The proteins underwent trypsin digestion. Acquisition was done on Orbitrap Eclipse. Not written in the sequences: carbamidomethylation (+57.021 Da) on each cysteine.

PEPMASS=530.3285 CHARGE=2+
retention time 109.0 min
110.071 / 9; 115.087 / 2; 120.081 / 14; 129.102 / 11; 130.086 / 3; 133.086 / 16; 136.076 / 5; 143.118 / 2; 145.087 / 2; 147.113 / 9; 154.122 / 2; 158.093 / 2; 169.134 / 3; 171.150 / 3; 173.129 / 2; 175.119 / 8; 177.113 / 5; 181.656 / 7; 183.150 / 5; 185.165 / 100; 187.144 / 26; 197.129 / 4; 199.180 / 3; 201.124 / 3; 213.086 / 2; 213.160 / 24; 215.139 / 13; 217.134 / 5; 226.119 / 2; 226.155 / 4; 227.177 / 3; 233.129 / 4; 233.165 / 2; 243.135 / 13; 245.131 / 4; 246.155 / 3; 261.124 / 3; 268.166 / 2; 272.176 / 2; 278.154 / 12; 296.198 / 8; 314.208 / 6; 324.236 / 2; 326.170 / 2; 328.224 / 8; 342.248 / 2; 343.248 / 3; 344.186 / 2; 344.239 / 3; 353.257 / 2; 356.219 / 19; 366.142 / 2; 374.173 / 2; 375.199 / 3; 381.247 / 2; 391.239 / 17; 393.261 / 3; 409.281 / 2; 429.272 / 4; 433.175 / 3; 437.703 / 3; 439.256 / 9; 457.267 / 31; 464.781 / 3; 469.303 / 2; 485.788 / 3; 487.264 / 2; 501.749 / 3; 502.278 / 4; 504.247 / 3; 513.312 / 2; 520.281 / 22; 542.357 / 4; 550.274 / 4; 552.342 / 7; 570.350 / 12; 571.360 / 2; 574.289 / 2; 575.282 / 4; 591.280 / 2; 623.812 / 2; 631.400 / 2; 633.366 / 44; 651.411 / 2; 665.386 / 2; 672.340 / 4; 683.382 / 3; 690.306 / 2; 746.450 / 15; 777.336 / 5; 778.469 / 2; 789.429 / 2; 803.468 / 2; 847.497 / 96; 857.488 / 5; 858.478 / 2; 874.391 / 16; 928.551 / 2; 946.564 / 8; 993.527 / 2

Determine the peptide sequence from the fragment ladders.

A neutral mass of 1058.642 Da follows from the precursor at m/z 530.3285 with charge 2+.

The y ladder begins at 19.018 (water plus a proton) and is read from the C-terminus:
y1 147.113: +128.095 = K
y2 278.154: +131.041 = M
y3 391.239: +113.085 = L/I
y4 520.281: +129.042 = E
y5 633.366: +113.085 = L/I
y6 746.450: +113.084 = L/I
y7 847.497: +101.047 = T
y8 946.564: +99.067 = V
Whole peptide (MH+) minus the last y ion: 113.09 = L/I

b ladder (N-terminus first), start = proton (1.007):
b2 213.160: +212.153 = a gap that could be L/I + V
b3 314.208: +101.048 = T

The assignment is LVTIIELMK, and calculation gives its mass as 1058.641 Da. Caveat: nothing in these steps tells L from I.

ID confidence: 99%
Fragment annotation: 129.102 y1-H2O, 130.086 y1-NH3, 147.113 y1, 173.129 int(VT-CO), 185.165 a2, 187.144 int(TI-CO), 197.129 int(TI-H2O), 199.180 int(II-CO), 201.124 int(VT), 213.160 b2, 215.139 int(TI), 227.177 int(II), 243.135 int(IE), 261.124 y2-NH3, 278.154 y2, 296.198 b3-H2O, 314.208 b3, 328.224 int(TII), 356.219 int(IIE), 374.173 int(ELM), 391.239 y3, 409.281 b4-H2O, 457.267 int(TIIE), 464.781 y8-H2O++, 469.303 int(IIEL), 520.281 y4, 633.366 y5, 651.411 b6-H2O, 746.450 y6, 847.497 y7, 928.551 y8-H2O, 946.564 y8
Looks chimeric with: FPLGLIHPFPKPSDAEEAR/4 at m/z 531.03, with 175.119 y1, 245.131 b2, 246.155 y2, 375.199 y3, 575.282 y5, 690.306 y6, 777.336 y7, 874.391 y8